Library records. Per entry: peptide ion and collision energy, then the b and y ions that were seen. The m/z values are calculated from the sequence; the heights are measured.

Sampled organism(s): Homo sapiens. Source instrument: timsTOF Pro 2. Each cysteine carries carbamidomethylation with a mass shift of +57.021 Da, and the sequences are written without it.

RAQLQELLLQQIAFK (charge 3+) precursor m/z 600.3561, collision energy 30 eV
294.181	63	y2+
299.177	53	b5++
356.204	29	b3+
363.698	60	b6++
365.218	53	y3+
420.240	51	b7++
424.255	64	y7++
469.288	59	b4+
476.782	53	b8++
478.302	42	y4+
480.797	47	y8++
533.324	18	b9++
597.347	76	b5+
597.354	87	b10++
606.361	41	y5+
661.383	29	b11++
717.925	34	b12++
726.389	100	b6+
734.420	63	y6+
839.473	76	b7+
847.504	64	y7+
952.557	48	b8+
960.588	23	y8+
1065.641	38	b9+
1073.672	41	y9+
1202.714	20	y10+
1321.759	26	b11+

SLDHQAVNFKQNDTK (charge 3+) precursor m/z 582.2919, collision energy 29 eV
248.160	48	y2+
453.209	57	b4+
497.751	75	y8++
581.268	44	b5+
582.804	53	y10++
605.289	67	y5+
646.833	100	y11++
715.363	45	y12++
733.384	44	y6+
749.358	44	b13++
751.373	35	b7+
772.876	92	y13++
865.416	27	b8+
880.452	37	y7+
994.495	62	y8+
1012.485	21	b9+

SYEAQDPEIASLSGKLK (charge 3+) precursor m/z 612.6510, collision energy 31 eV
251.103	39	b2+
260.197	36	y2+
380.145	36	b3+
445.313	38	y4+
532.345	49	y5+
571.843	51	y11++
629.356	48	y12++
645.429	39	y6+
693.385	45	y13++
694.268	37	b6+
728.904	70	y14++
732.461	49	y7+
791.321	42	b7+
793.425	100	y15++
803.499	68	y8+
916.583	32	y9+
920.363	10	b8+
1045.625	31	y10+
1142.678	34	y11+
1257.705	12	y12+

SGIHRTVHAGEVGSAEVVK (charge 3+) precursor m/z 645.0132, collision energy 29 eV
326.680	100	b6++
444.744	97	b8++
480.262	90	b9++
508.773	82	b10++
545.329	66	y5+
573.294	94	b11++
591.809	61	y12++
622.828	67	b12++
632.361	31	y6+
689.383	72	y7+
751.421	46	b7+
788.451	41	y8+
893.963	35	b18++
974.515	49	y10+
1045.552	29	y11+

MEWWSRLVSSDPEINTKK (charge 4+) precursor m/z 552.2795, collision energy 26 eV
261.090	55	b2+
376.255	28	y3+
415.243	100	y7++
447.170	25	b3+
472.756	46	y8++
490.298	67	y4+
495.237	32	b7++
516.272	58	y9++
559.788	37	y10++
603.382	31	y5+
609.322	51	y11++
665.864	35	y12++
689.316	52	b11++
732.425	7	y6+
787.431	39	y14++
802.364	43	b13++
829.478	47	y7+
876.382	27	b6+
880.471	44	y15++
944.505	36	y8+
1031.537	23	y9+
1088.535	22	b8+
1118.569	20	y10+
1377.626	24	b11+

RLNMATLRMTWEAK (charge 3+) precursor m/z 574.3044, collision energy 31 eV
218.150	25	y2+
258.142	35	b4++
317.663	45	y5++
347.193	33	y3+
384.235	26	b3+
461.234	31	y7++
515.276	17	b4+
544.297	27	b9++
594.821	31	b10++
634.320	25	y5+
669.339	37	y11++
687.361	44	b6+
687.860	41	b11++
752.382	100	b12++
765.360	16	y6+
787.900	41	b13++
800.445	33	b7+
921.461	21	y7+
1135.593	20	y9+

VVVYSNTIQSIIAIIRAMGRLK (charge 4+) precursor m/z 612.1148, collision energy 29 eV
298.213	51	b3+
472.795	76	y8++
529.337	45	y9++
564.855	55	y10++
621.397	91	y11++
662.351	43	b6+
677.939	48	y12++
721.455	24	y13++
763.398	63	b7+
785.485	100	y14++
842.027	71	y15++
892.551	51	y16++
921.546	36	b17++
993.088	27	y18++

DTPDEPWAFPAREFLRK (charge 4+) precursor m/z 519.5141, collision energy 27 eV
303.214	40	y2+
508.804	100	y8++
582.338	42	y9++
617.856	58	y10++
710.896	30	y11++
759.422	29	y12++
823.944	41	y13++
881.457	29	y14++

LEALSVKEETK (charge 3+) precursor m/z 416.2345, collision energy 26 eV
314.171	37	b3+
410.724	74	y7++
467.266	91	y8++
502.785	100	y9++
506.246	69	y4+
550.795	84	b10++
567.306	76	y10++
634.341	67	y5+
733.409	41	y6+
820.441	60	y7+
933.525	70	y8+

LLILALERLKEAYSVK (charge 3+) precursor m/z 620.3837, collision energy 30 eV
227.175	21	b2+
333.213	12	y3+
340.259	52	b3+
453.344	42	b4+
461.808	24	b8++
567.314	9	y5+
637.465	23	b6+
668.385	27	y11++
696.356	24	y6+
703.904	46	y12++
760.446	65	y13++
807.485	25	b14++
816.988	100	y14++
824.451	23	y7+
873.530	41	y15++
922.608	11	b8+
1035.693	21	b9+
1222.679	3	y10+

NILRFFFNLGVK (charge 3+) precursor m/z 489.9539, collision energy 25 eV
416.287	65	y4+
530.330	43	y5+
564.322	47	y9++
620.864	100	y10++
677.398	40	y6+
677.406	39	y11++
824.466	45	y7+

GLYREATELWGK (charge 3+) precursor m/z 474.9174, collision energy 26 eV
390.214	76	y3+
467.237	45	y8++
490.277	85	b4+
503.298	7	y4+
517.269	81	b9++
545.288	100	y9++
619.320	46	b5+
626.820	93	y10++
632.340	68	y5+
690.357	49	b6+
733.388	45	y6+
791.405	36	b7+
920.447	56	b8+

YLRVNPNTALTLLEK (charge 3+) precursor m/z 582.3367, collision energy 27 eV
276.155	18	y2+
479.759	100	b8++
502.324	30	y4+
603.371	41	y5+
622.343	30	b11++
646.367	80	b5+
716.455	33	y6+
787.492	34	y7+
857.463	31	b7+
888.540	25	y8+
958.510	3	b8+
1002.583	22	y9+
1029.548	38	b9+
1142.632	11	b10+

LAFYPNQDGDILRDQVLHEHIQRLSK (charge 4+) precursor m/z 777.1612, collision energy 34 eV
332.197	100	b3+
495.260	75	b4+
592.313	84	b5+
881.532	86	y7+
936.532	82	y15++
1136.611	67	y19++
1147.633	73	y9+